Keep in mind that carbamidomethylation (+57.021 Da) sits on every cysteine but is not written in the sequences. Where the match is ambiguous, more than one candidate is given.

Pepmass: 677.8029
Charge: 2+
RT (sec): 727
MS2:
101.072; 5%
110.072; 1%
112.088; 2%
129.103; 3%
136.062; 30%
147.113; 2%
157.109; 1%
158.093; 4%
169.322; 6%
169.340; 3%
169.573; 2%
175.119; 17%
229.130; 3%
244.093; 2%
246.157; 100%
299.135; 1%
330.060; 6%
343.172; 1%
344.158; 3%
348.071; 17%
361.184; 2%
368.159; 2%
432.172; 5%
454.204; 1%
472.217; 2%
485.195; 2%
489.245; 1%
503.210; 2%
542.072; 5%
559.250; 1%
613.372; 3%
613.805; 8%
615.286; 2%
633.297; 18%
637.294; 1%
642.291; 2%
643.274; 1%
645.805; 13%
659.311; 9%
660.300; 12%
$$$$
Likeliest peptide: no confident match

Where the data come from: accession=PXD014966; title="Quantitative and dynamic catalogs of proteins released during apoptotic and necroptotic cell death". Sample: Homo sapiens. Sample details: time: 1 h; method: label-free. enzyme=trypsin. Fragmentation type: HCD.